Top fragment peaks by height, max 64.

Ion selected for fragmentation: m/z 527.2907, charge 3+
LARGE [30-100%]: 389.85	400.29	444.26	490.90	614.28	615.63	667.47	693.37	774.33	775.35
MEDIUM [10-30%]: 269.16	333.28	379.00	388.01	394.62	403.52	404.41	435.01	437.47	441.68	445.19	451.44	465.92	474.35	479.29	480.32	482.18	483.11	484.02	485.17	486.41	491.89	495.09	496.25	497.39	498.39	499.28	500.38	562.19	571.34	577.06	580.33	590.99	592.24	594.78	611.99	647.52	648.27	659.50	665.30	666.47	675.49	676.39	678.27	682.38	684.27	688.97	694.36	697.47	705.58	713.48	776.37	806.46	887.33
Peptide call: GLK(+8)DGTILC(cam)TLMNK(+8)
Certainty: confident, 99%
Competing matches: none found
PTMs: a heavy SILAC label on K3, carbamidomethylation on C9 and a heavy SILAC label on K14; Molecular formula: C54[13C]12H118N14[15N]4O21S2; Mass error: +3.7 ppm; Cleavages seen: 9 of 13; Organism: Homo sapiens
Fragment ions: y2 +NK(+8) = 269.16; y3 +M = 400.29; y5 +TL = 614.28; y6 +C(cam) = 774.33; y7^2+ +L = 444.26; y12^2+ = 705.58; b5 = 479.29; b6 +T = 580.33; b7 +I = 693.37; b8 +L = 806.46; b11^2+ +C(cam)TL = 590.99; b13^2+ +MN = 713.48; b7 isotope = 694.36; y6 isotope = 775.35

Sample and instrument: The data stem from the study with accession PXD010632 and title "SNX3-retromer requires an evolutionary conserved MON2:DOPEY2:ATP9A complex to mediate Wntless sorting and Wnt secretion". The sample derives from Homo sapiens. Sample details: strain: RPE-1; material: cell lysate; extract: GFP nanotrap immunoprecipitation; silac channels: GFP (light), GFP-SNX3 (medium), GFP-SNX12 (heavy). Digestion protease: trypsin. Tandem mass spectra were obtained on LTQ Orbitrap Velos by means of CID fragmentation. The fragment scans are low resolution (about ±0.5 m/z).